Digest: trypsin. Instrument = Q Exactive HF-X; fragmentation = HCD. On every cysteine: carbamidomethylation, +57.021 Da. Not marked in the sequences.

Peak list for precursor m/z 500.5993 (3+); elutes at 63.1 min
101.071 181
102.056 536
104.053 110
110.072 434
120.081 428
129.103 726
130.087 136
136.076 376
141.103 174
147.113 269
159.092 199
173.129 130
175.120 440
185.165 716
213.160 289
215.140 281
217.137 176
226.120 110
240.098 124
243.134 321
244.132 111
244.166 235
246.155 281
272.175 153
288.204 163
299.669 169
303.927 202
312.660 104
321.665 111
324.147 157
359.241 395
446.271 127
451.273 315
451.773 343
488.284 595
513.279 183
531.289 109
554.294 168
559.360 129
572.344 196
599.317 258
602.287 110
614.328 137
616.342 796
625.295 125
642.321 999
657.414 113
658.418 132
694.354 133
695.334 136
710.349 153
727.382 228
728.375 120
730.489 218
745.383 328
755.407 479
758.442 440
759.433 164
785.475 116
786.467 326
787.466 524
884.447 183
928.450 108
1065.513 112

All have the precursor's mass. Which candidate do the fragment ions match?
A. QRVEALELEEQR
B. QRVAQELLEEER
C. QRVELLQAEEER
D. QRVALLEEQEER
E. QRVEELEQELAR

Choice E, QRVEELEQELAR. Match counts for b and y ions: 3 for A, 1 for B, 2 for C, 1 for D and 11 for E.

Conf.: 99%
Peak labels: b5+ at 642.321, y5+ at 616.342, y4+ at 488.284, imm(E) at 102.056, b6+ at 755.407, y1+ at 175.120, y3+ at 359.241, y6+ at 745.383, y2+ at 246.155, y5-NH3+ at 599.317, b7+ at 884.447, b4+ at 513.279, a1+ at 101.071, y5-H2O++ at 299.669, a5+ at 614.328, b5-NH3+ at 625.295, b5++ at 321.665, b5-H2O++ at 312.660